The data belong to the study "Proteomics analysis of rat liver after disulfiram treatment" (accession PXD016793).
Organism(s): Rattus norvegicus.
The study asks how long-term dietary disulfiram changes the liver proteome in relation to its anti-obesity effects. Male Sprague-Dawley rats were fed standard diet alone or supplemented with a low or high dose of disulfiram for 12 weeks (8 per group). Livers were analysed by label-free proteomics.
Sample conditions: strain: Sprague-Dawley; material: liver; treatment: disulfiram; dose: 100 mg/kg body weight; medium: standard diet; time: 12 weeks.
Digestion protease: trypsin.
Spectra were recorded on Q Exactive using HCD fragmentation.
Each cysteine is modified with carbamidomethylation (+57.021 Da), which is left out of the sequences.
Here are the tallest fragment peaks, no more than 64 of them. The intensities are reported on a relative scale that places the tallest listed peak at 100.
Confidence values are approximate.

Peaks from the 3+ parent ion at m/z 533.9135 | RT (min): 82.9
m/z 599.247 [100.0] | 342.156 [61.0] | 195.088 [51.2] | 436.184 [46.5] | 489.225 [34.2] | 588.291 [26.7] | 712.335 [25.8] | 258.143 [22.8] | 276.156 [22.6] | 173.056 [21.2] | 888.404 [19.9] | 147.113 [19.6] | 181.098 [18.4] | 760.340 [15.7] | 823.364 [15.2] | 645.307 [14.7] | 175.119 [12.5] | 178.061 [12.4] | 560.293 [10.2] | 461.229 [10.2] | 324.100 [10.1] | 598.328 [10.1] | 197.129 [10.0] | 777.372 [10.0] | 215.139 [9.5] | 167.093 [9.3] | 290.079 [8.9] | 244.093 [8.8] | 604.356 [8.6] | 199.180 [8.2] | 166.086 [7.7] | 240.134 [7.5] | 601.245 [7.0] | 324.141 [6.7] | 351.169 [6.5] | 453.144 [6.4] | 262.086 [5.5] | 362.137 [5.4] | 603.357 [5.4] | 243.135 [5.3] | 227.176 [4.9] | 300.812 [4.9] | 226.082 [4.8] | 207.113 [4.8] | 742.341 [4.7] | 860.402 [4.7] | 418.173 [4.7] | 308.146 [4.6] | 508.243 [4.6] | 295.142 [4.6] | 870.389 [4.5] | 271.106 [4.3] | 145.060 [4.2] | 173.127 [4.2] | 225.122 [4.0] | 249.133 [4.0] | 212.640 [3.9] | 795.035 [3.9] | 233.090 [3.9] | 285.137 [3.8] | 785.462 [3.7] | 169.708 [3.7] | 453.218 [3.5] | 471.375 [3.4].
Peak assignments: 147.11 y1 +K, 276.16 y2 +E, 436.18 y3 +C, 599.25 y4 +Y, 712.34 y5 +I, 195.09 b2 +GH, 342.16 b3 +F, 489.23 b4 +F, 588.29 b5 +V, 645.31 b6 +G, 760.34 b7 +D, 888.40 b8 +Q, 258.14 y2-H2O, 418.17 y3-H2O, 823.36 y6-NH3, 324.14 b3-H2O, 742.34 b7-H2O, 870.39 b8-H2O, 167.09 a2, 461.23 a4, 860.40 a8, 145.06 int(GD-CO), 173.06 int(GD), 244.09 int(DQ), 262.09 int(CE-CO), 285.14 int(HF), 290.08 int(CE), 295.14 int(FF), 324.10 int(YC), 453.14 int(YCE)
Peptide: GHFFVGDQIYCEK
ID confidence: 99%
Other possibilities: -
Chemical formula: C73H102N18O21S
Calculated monoisotopic mass: 1598.7188 Da
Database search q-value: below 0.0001
Protein: PDZ and LIM domain protein 1 (Pdlim1, P52944)
Position in protein: 295-307
Neutral mass: 1598.719 Da
Order taken from the database: G1-H2